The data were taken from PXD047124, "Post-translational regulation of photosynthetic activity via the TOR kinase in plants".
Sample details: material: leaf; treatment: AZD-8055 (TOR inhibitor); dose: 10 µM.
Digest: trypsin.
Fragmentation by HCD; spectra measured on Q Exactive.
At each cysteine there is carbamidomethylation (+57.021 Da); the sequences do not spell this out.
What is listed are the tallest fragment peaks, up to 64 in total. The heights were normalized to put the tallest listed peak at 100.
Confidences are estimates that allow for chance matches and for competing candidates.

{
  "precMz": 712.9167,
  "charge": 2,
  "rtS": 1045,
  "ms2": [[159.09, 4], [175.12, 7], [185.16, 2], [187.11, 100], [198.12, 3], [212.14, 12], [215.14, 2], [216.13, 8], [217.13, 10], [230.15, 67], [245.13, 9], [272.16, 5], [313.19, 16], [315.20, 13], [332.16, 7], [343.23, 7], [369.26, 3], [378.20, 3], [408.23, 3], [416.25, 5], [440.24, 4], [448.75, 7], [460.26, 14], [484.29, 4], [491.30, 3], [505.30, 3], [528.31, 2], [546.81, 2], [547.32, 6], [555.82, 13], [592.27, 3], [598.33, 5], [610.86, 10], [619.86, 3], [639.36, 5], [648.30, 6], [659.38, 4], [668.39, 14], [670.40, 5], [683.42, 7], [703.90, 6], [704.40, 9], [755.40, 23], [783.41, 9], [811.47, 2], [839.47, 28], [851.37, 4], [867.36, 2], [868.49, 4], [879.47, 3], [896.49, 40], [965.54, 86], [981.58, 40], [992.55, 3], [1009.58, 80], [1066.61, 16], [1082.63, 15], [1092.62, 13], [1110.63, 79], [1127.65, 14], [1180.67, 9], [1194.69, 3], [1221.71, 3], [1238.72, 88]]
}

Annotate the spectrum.
y2 187.11; b11 1238.72; b9 1009.58; b10 1110.63; int. TK 230.15; a9 981.58; b8 896.49; b7 839.47; a10 1082.63; b12++ 668.39; b10-H2O 1092.62; b10++ 555.82; y3 315.20; int. TK-H2O 212.14; b11-H2O++ 610.86; p-NH3++ 704.40; b8++ 448.75; int. ITK 343.23; y4 416.25; int. GIT 272.16; b5 598.33; b12-H2O++ 659.38; b4 484.29; b8-NH3++ 440.24; b9-NH3 992.55; b3 369.26; b8-NH3 879.47; b11++ 619.86; b10-H2O++ 546.81; a2 185.16; a7 811.47; int. IT 215.14

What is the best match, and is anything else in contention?
VLRDNIQGITKPA
Confidence: 0.99

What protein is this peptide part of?
Histone H4 (LOC104249611, A0A1U7Z0C3, Nicotiana sylvestris), residues 22 to 34 (other genes whose proteins hold it: 8).

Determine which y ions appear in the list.
y2, y3 and y4.

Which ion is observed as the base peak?
That's y2 at m/z 187.11, in other words the last 2 residues (PA), charge 1+.